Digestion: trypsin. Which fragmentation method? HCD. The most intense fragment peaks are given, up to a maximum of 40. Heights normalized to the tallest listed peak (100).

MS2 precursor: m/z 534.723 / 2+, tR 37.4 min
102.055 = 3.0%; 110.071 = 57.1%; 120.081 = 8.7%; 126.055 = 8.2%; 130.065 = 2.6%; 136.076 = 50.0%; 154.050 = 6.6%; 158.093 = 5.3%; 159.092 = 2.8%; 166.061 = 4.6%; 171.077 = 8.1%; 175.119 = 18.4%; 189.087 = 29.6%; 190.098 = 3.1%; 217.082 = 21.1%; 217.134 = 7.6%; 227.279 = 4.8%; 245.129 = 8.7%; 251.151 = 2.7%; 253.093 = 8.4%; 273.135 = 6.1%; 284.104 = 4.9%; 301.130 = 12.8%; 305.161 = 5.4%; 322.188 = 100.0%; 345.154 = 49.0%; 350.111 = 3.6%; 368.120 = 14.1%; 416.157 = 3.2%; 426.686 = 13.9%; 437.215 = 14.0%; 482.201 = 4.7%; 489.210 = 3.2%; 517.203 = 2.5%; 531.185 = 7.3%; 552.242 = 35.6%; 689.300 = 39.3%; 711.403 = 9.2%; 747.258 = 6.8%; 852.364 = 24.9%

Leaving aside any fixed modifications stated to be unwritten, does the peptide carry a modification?
No modification to report.

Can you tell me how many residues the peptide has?
The peptide has 8 residues.

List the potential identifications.
SEYHDDFR
Chance of being right: 99%
Runners-up: n/a

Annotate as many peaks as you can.
* 175.119 = y1 +R
* 322.188 = y2 +F
* 437.215 = y3 +D
* 552.242 = y4 +D
* 689.300 = y5 +H
* 345.154 = y5^2
* 852.364 = y6 +Y
* 426.686 = y6^2
* 217.082 = b2 +SE
* 517.203 = b4 +YH
* 747.258 = b6 +DD
* 158.093 = y1-NH3
* 305.161 = y2-NH3
* 482.201 = y7-H2O^2
* 189.087 = a2
* 489.210 = a4
* 253.093 = int. HD
* 273.135 = int. YH-CO
* 301.130 = int. YH
* 368.120 = int. HDD
* 416.157 = int. YHD
* 531.185 = int. YHDD
* 102.055 = imm E
* 110.071 = imm H
* 120.081 = imm F
* 136.076 = imm Y